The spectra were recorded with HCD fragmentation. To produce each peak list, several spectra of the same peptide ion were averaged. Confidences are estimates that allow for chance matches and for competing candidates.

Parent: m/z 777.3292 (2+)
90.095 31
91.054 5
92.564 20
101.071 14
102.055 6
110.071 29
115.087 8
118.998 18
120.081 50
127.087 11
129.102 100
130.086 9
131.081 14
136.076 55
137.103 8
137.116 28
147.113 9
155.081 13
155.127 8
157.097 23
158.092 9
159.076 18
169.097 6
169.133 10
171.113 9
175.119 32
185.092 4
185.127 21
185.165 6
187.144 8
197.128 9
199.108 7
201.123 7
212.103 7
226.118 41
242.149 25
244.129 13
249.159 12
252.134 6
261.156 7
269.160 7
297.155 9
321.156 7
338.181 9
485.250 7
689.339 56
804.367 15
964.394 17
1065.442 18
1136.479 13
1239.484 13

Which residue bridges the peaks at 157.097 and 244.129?
Measured gap 87.032 versus residue mass 87.032: a match to serine (S).

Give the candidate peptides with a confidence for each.
1) GVSACATC(cam)DGFFYR - 0.99

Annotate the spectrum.
120.081 (immonium F) | 129.102 (a_2) | 131.081 (SA-CO internal) | 136.076 (immonium Y) | 157.097 (b_2) | 158.092 (y_1-NH3) | 159.076 (SA internal) | 175.119 (y_1) | 226.118 (b_3-H2O) | 244.129 (b_3) | 297.155 (b_4-H2O) | 321.156 (y_2-NH3) | 338.181 (y_2) | 485.250 (y_3) | 689.339 (y_5) | 804.367 (y_6) | 964.394 (y_7) | 1065.442 (y_8) | 1136.479 (y_9) | 1239.484 (y_10)

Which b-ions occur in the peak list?
b2 and b3.

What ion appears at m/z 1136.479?
m/z 1136.479 is y_9: the last 9 residues (ATCDGFFYR), charge 1+.

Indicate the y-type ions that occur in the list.
y1, y2, y3, y5, y6, y7, y8, y9 and y10.